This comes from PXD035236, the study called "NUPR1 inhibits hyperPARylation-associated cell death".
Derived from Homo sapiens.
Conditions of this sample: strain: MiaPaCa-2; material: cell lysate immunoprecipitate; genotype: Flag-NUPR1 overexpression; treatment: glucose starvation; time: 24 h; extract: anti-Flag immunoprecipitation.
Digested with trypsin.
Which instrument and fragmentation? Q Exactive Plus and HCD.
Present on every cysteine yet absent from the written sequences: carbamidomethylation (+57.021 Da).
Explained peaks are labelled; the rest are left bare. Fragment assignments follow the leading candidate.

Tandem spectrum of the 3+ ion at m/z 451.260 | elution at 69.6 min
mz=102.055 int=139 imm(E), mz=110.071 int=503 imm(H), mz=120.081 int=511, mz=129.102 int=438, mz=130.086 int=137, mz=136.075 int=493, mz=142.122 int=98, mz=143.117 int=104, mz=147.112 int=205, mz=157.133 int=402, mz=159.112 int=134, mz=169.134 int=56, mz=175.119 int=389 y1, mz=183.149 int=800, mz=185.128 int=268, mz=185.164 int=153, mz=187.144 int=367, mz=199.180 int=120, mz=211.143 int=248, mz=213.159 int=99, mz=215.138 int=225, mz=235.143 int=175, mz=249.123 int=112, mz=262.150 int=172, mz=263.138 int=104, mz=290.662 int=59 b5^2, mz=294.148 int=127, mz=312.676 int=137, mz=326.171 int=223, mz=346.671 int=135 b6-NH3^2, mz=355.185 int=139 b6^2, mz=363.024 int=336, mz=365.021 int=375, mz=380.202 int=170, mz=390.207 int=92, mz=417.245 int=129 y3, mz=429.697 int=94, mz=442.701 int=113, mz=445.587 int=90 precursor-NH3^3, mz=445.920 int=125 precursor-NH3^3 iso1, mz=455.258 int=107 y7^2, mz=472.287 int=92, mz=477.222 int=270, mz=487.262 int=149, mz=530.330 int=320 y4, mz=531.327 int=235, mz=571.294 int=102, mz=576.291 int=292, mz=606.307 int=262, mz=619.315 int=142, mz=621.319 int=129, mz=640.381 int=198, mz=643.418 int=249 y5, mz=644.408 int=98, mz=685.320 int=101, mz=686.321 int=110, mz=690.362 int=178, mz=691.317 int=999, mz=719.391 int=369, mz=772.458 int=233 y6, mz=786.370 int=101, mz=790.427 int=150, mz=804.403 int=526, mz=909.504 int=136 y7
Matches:
1. KNSIHELLLER (prob. 99%)
Mods: none; Molecular formula: C59H102N18O18; Monoisotopic mass: 1350.7619 Da; Explained intensity: 19%; Backbone bonds with an ion: 6 of 10; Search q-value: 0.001; Neutral mass: 1350.758 Da; Order not fixed by the main ion series: K1-I4, L9-E10